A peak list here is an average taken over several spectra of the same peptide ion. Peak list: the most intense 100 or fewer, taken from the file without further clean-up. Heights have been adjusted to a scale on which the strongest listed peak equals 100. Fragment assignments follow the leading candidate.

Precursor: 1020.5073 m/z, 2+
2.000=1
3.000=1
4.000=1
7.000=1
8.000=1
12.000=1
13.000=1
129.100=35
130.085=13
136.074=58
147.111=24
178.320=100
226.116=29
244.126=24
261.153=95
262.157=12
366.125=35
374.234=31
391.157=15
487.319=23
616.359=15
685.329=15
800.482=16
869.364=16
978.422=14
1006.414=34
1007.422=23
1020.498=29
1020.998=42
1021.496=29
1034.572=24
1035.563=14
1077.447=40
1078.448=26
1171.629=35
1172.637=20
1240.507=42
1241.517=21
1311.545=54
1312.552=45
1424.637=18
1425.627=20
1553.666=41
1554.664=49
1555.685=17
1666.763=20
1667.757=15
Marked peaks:
147.111: y1+
261.153: y2+
374.234: y3+
487.319: y4+
616.359: y5+
800.482: y7+
1034.572: y9+
1171.629: y10+
366.125: b3+
869.364: b7+
1006.414: b8+
1077.447: b9+
1240.507: b10+
1311.545: b11+
1424.637: b12+
1553.666: b13+
1666.763: b14+
129.100: y1-H2O+
130.085: y1-NH3+
244.126: y2-NH3+
978.422: a8+
1020.498: precursor++
391.157: int FDQ
136.074: imm(Y)
262.157: y2+ iso1
1007.422: b8+ iso1
1020.998: precursor++ iso1
1021.496: precursor++ iso2
1035.563: y9+ iso1
1078.448: b9+ iso1
1172.637: y10+ iso1
1241.517: b10+ iso1
1312.552: b11+ iso1
1425.627: b12+ iso1
1554.664: b13+ iso1
1555.685: b13+ iso2
1667.757: b14+ iso1
Ranking: {"SDYFDQLHAYAIELINK": "very strong, 99%"}
Molecular formula: C94H138N22O29; Monoisotopic mass: 2039.0000 Da; Cleavages seen: 11 of 16; Protein: Glutamine--tRNA ligase (glnS, P00962)

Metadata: Species sampled: Escherichia coli. The technique used to fragment the peptides was HCD.